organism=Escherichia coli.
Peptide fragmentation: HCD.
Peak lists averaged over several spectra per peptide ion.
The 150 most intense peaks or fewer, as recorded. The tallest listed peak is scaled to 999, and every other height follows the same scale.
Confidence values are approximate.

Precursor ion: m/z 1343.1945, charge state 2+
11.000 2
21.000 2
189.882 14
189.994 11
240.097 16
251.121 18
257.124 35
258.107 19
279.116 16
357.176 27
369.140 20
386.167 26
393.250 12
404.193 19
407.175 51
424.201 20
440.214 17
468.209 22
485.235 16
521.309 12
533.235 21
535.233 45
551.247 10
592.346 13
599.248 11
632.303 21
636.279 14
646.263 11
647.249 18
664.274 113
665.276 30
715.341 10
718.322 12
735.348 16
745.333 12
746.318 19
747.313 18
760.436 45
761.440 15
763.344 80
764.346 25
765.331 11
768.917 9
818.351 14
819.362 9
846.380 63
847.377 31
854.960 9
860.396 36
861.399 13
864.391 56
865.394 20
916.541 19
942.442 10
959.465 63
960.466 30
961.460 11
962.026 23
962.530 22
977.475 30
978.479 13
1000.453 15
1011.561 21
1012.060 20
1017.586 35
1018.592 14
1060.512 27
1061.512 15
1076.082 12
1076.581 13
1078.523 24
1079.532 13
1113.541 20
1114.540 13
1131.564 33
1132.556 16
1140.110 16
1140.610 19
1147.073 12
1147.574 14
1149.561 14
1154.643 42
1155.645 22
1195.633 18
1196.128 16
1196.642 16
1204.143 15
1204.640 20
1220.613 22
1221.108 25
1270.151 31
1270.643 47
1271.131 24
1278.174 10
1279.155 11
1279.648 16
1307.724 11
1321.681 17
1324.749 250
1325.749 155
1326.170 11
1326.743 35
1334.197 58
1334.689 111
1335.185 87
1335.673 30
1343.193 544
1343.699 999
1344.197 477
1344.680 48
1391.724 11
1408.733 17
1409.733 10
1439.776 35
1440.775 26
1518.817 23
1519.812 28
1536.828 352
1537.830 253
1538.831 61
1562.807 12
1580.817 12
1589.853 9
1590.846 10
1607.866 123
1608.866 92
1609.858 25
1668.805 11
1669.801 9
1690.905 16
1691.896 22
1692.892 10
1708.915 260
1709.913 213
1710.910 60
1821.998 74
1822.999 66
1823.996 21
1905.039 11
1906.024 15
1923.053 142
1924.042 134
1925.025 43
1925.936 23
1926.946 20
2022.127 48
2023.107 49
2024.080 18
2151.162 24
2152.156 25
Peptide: MFQQEVTITAPN[+0.9840]GLHTRPAAQFVK [99%]
Formula: C120H189N33O35S; Protein: Phosphocarrier protein HPr (ptsH, P0AA04)
Peak annotations:
- y(3), 393.25
- y(4), 521.31
- y(5), 592.35
- y(7), 760.44
- y(8), 916.54
- y(9), 1017.59
- y(10), 1154.64
- y(12), 1324.75
- y(13), 1439.78
- y(14), 1536.83
- y(14)++, 768.92
- y(15), 1607.87
- y(16), 1708.92
- y(16)++, 854.96
- y(17), 1822.00
- y(18), 1923.05
- y(18)++, 962.03
- y(19), 2022.13
- y(19)++, 1011.56
- y(20), 2151.16
- y(20)++, 1076.08
- y(21)++, 1140.11
- y(22)++, 1204.14
- b(2), 279.12
- b(3), 407.18
- b(4), 535.23
- b(5), 664.27
- b(6), 763.34
- b(7), 864.39
- b(8), 977.48
- b(9), 1078.52
- b(10), 1149.56
- b(15), 1668.81
- b(21)++, 1147.07
- b(22)++, 1220.61
- b(23)++, 1270.15
- y(12)-NH3, 1307.72
- y(14)-H2O, 1518.82
- y(14)-NH3, 1519.81
- y(15)-H2O, 1589.85
- y(15)-NH3, 1590.85
- y(16)-H2O, 1690.91
- y(16)-NH3, 1691.90
- y(18)-H2O, 1905.04
- y(18)-NH3, 1906.02
- y(22)-NH3++, 1195.63
- b(5)-H2O, 646.26
- b(5)-NH3, 647.25
- b(6)-H2O, 745.33
- b(6)-NH3, 746.32
- b(7)-H2O, 846.38
- b(8)-H2O, 959.47
- b(9)-H2O, 1060.51
- a(2), 251.12
- a(5), 636.28
- a(6), 735.35
- precursor-H2O++, 1334.20
- precursor-NH3++, 1334.69
- precursor++, 1343.19
- int(QE-H2O), 240.10
- int(QQ), 257.12
- int(QE), 258.11
- int(QEV), 357.18
- int(QQE), 386.17
- int(FQQ), 404.19
- int(QQEV), 485.24
- int(FQQE), 533.24
- b(5) isotope, 665.28
- b(6)-NH3 isotope, 747.31
- y(7) isotope, 761.44
- b(6) isotope, 764.35
- b(7)-H2O isotope, 847.38
- b(7) isotope, 865.39
- b(8)-H2O isotope, 960.47
- b(8)-H2O 2nd isotope, 961.46
- y(18)++ isotope, 962.53
- b(8) isotope, 978.48
- y(19)++ isotope, 1012.06
- y(9) isotope, 1018.59
- b(9)-H2O isotope, 1061.51
- y(20)++ isotope, 1076.58
- b(9) isotope, 1079.53
- y(21)++ isotope, 1140.61
- b(21)++ isotope, 1147.57
- y(10) isotope, 1155.65
- y(22)-NH3++ isotope, 1196.13
- y(22)-NH3++ 2nd isotope, 1196.64
- y(22)++ isotope, 1204.64
- b(22)++ isotope, 1221.11
- b(23)++ isotope, 1270.64
- b(23)++ 2nd isotope, 1271.13
- y(12) isotope, 1325.75
- y(12) 2nd isotope, 1326.74
- precursor-NH3++ isotope, 1335.19
- precursor-NH3++ 2nd isotope, 1335.67
- precursor++ isotope, 1343.70
- precursor++ 2nd isotope, 1344.20
- precursor++ 3rd isotope, 1344.68
- y(13) isotope, 1440.78
- y(14) isotope, 1537.83
- y(14) 2nd isotope, 1538.83
- y(15) isotope, 1608.87
- y(15) 2nd isotope, 1609.86
- b(15) isotope, 1669.80
- y(16)-NH3 isotope, 1692.89
- y(16) isotope, 1709.91
- y(16) 2nd isotope, 1710.91
- y(17) isotope, 1823.00
- y(17) 2nd isotope, 1824.00
- y(18) isotope, 1924.04
- y(18) 2nd isotope, 1925.03
- y(19) isotope, 2023.11
- y(19) 2nd isotope, 2024.08
- y(20) isotope, 2152.16